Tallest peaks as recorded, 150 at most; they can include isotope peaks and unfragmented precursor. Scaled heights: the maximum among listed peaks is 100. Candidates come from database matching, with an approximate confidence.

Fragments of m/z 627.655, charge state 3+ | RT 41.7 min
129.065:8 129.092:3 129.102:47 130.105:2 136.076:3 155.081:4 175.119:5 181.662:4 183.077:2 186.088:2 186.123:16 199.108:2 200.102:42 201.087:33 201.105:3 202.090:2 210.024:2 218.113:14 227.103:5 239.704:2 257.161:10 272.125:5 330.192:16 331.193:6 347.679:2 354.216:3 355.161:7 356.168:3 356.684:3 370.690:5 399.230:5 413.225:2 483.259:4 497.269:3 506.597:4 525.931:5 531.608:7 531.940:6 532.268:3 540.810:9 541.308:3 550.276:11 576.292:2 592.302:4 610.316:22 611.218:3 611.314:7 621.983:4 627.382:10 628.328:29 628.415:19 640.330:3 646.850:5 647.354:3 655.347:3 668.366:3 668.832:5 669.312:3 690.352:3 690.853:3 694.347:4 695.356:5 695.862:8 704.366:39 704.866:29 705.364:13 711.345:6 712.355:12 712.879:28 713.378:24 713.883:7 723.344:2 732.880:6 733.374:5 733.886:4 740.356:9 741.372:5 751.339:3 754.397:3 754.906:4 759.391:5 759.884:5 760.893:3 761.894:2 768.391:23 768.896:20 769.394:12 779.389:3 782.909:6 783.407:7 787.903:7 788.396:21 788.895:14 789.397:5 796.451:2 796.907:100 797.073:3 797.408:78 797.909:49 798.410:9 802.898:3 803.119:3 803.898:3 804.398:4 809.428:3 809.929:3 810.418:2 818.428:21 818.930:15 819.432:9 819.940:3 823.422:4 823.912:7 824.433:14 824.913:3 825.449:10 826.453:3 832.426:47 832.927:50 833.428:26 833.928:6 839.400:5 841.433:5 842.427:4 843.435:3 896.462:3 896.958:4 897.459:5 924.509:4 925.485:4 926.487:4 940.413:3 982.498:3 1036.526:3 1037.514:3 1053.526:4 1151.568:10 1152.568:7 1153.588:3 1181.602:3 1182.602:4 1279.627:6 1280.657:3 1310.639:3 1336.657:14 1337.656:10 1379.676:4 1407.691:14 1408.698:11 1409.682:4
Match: AGKPEQTLVRPDDQGAQA, probability 99%
Modified residues: none | Molecular formula: C78H129N25O29 | Theoretical neutral mass: 1879.9388 Da | Intensity explained: 58% | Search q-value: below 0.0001 | Source protein: Prephenate dehydratase (pheA, P9WIC3) | Residues: 304-321 | Species: Mycobacterium tuberculosis | Neutral mass: 1879.943 Da | Residues the ladder does not order: A1-G2, Q6-T7, P11-D12
Ion assignments: 129.065 b2, 186.088 int. QG, 186.123 int. GK, 199.108 int. PE-CO, 200.102 y2-H2O, 201.087 y2-NH3, 201.105 y2-H2O 13C, 202.090 y2-NH3 13C, 218.113 y2, 227.103 int. PE, 257.161 b3, 272.125 y3-NH3, 347.679 b7-H2O^2, 354.216 b4, 355.161 int. PEQ, 356.684 b7^2, 413.225 b8^2, 483.259 b5, 540.810 b10^2, 541.308 b10^2 13C, 576.292 y11-H2O^2, 621.983 precursor-NH3^3, 646.850 b12^2, 647.354 b12^2 13C, 694.347 b7-H2O, 695.356 b13-H2O^2, 695.862 b13-NH3^2, 704.366 b13^2, 704.866 b13^2 13C, 705.364 b13^2 13C2, 712.355 b7, 759.391 b14-H2O^2, 768.391 b14^2, 768.896 b14^2 13C, 769.394 b14^2 13C2, 787.903 b15-H2O^2, 788.396 b15-NH3^2, 788.895 b15-NH3^2 13C, 789.397 b15-NH3^2 13C2, 796.907 b15^2, 797.408 b15^2 13C, 797.909 b15^2 13C2, 798.410 b15^2 13C3, 803.898 y15-H2O^2, 804.398 y15-NH3^2, 823.422 b16-H2O^2, 823.912 b16-NH3^2, 825.449 b8, 826.453 b8 13C, 832.426 b16^2, 832.927 b16^2 13C, 833.428 b16^2 13C2, 833.928 b16^2 13C3, 896.462 b17^2, 896.958 y17-NH3^2, 897.459 y17-NH3^2 13C, 924.509 b9, 940.413 y9-NH3, 1151.568 y11-H2O, 1152.568 y11-H2O 13C

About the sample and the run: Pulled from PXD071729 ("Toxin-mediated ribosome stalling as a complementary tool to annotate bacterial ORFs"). Sample origin: Mycobacterium tuberculosis H37Rv. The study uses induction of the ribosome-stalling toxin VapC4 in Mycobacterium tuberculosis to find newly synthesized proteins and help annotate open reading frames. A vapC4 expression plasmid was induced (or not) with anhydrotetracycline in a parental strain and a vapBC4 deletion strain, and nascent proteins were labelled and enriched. The peptides come from proteins digested with trypsin. MS used: Orbitrap Eclipse.